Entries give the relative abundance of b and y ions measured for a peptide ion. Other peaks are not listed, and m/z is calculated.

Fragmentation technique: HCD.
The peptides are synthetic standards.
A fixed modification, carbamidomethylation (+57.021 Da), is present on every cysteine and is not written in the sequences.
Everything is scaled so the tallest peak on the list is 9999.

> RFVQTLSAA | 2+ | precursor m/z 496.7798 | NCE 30
mz=161.092 int=5497 (y2)
mz=248.124 int=2400 (y3)
mz=266.156 int=1000 (b4^2+)
mz=304.177 int=300 (b2)
mz=316.679 int=1800 (b5^2+)
mz=373.221 int=700 (b6^2+)
mz=403.245 int=1400 (b3)
mz=416.737 int=3100 (b7^2+)
mz=452.256 int=500 (b8^2+)
mz=531.304 int=4799 (b4)
mz=632.352 int=9999 (b5)
mz=745.436 int=6801 (b6)
mz=832.468 int=7499 (b7)
mz=903.505 int=1300 (b8)

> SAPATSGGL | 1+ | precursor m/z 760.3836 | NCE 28
mz=246.145 int=300 (y3)
mz=256.129 int=300 (b3)
mz=327.166 int=400 (b4)
mz=333.177 int=200 (y4)
mz=428.214 int=600 (b5)
mz=434.225 int=1200 (y5)
mz=505.262 int=100 (y6)
mz=515.246 int=300 (b6)
mz=572.267 int=200 (b7)
mz=602.314 int=9999 (y7)
mz=629.289 int=300 (b8)
mz=673.352 int=100 (y8)

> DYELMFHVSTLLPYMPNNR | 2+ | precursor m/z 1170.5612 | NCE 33
mz=175.119 int=800 (y1)
mz=279.098 int=800 (b2)
mz=408.140 int=3601 (b3)
mz=500.258 int=2600 (y4)
mz=521.224 int=2900 (b4)
mz=631.298 int=800 (y5)
mz=799.333 int=700 (b6)
mz=891.414 int=9999 (y7)
mz=936.392 int=2800 (b7)
mz=1004.498 int=3601 (y8)
mz=1035.460 int=2199 (b8)
mz=1117.582 int=1000 (y9)
mz=1218.630 int=1500 (y10)
mz=1305.662 int=6601 (y11)
mz=1404.730 int=2300 (y12)
mz=1449.708 int=600 (b12)
mz=1541.789 int=700 (y13)
mz=1688.858 int=1000 (y14)

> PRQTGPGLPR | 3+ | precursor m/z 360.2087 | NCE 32
mz=136.589 int=200 (y2^2+)
mz=175.119 int=2099 (y1)
mz=191.614 int=400 (b3^2+)
mz=242.137 int=400 (b4^2+)
mz=254.161 int=2600 (b2)
mz=270.169 int=2700 (y5^2+)
mz=270.648 int=400 (b5^2+)
mz=272.172 int=4599 (y2)
mz=382.220 int=900 (b3)
mz=385.256 int=1000 (y3)
mz=442.277 int=9999 (y4)
mz=483.267 int=400 (b4)
mz=491.283 int=600 (y9^2+)
mz=539.330 int=4899 (y5)
mz=540.289 int=3601 (b5)
mz=596.352 int=900 (y6)
mz=694.363 int=1000 (b7)

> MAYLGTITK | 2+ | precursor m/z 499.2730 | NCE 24
mz=147.113 int=400 (y1)
mz=203.085 int=7201 (b2)
mz=248.160 int=500 (y2)
mz=361.245 int=200 (y3)
mz=366.148 int=4199 (b3)
mz=398.234 int=2099 (y7^2+)
mz=433.753 int=200 (y8^2+)
mz=462.292 int=400 (y4)
mz=479.232 int=800 (b4)
mz=519.314 int=6401 (y5)
mz=632.398 int=4499 (y6)
mz=795.461 int=9999 (y7)
mz=866.498 int=4599 (y8)

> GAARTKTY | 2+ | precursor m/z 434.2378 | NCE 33
mz=129.066 int=1800 (b2)
mz=182.081 int=5898 (y1)
mz=200.103 int=200 (b3)
mz=283.129 int=2900 (y2)
mz=293.177 int=200 (b6^2+)
mz=334.690 int=1300 (y5^2+)
mz=343.701 int=5000 (b7^2+)
mz=356.204 int=1300 (b4)
mz=370.208 int=300 (y6^2+)
mz=405.727 int=600 (y7^2+)
mz=585.347 int=9999 (b6)
mz=668.373 int=1999 (y5)
mz=686.394 int=1400 (b7)
mz=739.410 int=2400 (y6)
mz=810.447 int=200 (y7)

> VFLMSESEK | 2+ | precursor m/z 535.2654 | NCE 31
mz=147.113 int=500 (y1)
mz=247.144 int=5097 (b2)
mz=276.155 int=200 (y2)
mz=360.228 int=800 (b3)
mz=363.187 int=1000 (y3)
mz=492.230 int=400 (y4)
mz=579.262 int=2900 (y5)
mz=710.303 int=5097 (y6)
mz=823.387 int=9999 (y7)
mz=970.455 int=2300 (y8)

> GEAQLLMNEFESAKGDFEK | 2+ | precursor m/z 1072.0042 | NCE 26
mz=147.113 int=2099 (y1)
mz=187.071 int=3000 (b2)
mz=258.108 int=3798 (b3)
mz=276.155 int=1899 (y2)
mz=386.167 int=5200 (b4)
mz=423.224 int=6401 (y3)
mz=499.251 int=9398 (b5)
mz=538.251 int=900 (y4)
mz=595.272 int=9501 (y5)
mz=612.335 int=9999 (b6)
mz=723.367 int=5000 (y6)
mz=743.376 int=5297 (b7)
mz=766.340 int=900 (y13^2+)
mz=794.404 int=2199 (y7)
mz=822.882 int=3100 (y14^2+)
mz=879.424 int=5898 (y15^2+)
mz=881.436 int=7099 (y8)
mz=934.430 int=700 (b17^2+)
mz=943.454 int=4699 (y16^2+)
mz=978.972 int=9799 (y17^2+)
mz=986.461 int=4299 (b9)
mz=998.951 int=1899 (b18^2+)
mz=1010.479 int=4599 (y9)
mz=1043.494 int=700 (y18^2+)
mz=1157.547 int=7001 (y10)
mz=1262.572 int=1700 (b11)
mz=1286.590 int=4599 (y11)
mz=1400.633 int=9799 (y12)
mz=1420.641 int=700 (b13)
mz=1531.673 int=8598 (y13)
mz=1644.757 int=5200 (y14)
mz=1757.841 int=700 (y15)

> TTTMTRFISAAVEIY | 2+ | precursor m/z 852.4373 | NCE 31
mz=182.081 int=6498 (y1)
mz=203.103 int=1899 (b2)
mz=295.165 int=7402 (y2)
mz=304.150 int=400 (b3)
mz=420.208 int=200 (b7^2+)
mz=424.208 int=700 (y3)
mz=476.750 int=700 (b8^2+)
mz=520.266 int=1300 (b9^2+)
mz=523.276 int=200 (y4)
mz=555.784 int=3798 (b10^2+)
mz=591.303 int=7299 (b11^2+)
mz=640.837 int=1200 (b12^2+)
mz=692.340 int=1000 (b6)
mz=705.358 int=400 (b13^2+)
mz=839.408 int=1200 (b7)
mz=952.492 int=4199 (b8)
mz=1039.524 int=1500 (b9)
mz=1110.561 int=3401 (b10)
mz=1168.636 int=300 (y10)
mz=1181.598 int=9999 (b11)
mz=1269.684 int=200 (y11)
mz=1280.667 int=5297 (b12)
mz=1409.709 int=9901 (b13)
mz=1522.793 int=200 (b14)

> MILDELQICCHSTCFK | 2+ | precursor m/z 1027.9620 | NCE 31
mz=147.113 int=1000 (y1)
mz=245.132 int=8500 (b2)
mz=294.181 int=1600 (y2)
mz=358.216 int=1400 (b3)
mz=454.212 int=1999 (y3)
mz=473.243 int=2500 (b4)
mz=555.260 int=1600 (y4)
mz=602.285 int=3601 (b5)
mz=642.292 int=3701 (y5)
mz=715.370 int=1200 (b6)
mz=727.323 int=900 (y11^2+)
mz=779.350 int=2900 (y6)
mz=791.844 int=800 (y12^2+)
mz=843.428 int=1500 (b7)
mz=849.358 int=1300 (y13^2+)
mz=905.900 int=2199 (y14^2+)
mz=939.381 int=3300 (y7)
mz=956.512 int=400 (b8)
mz=1099.412 int=9999 (y8)
mz=1212.496 int=6801 (y9)
mz=1340.554 int=4399 (y10)
mz=1453.638 int=3300 (y11)
mz=1582.681 int=1000 (y12)
mz=1697.708 int=1700 (y13)
mz=1810.792 int=1000 (y14)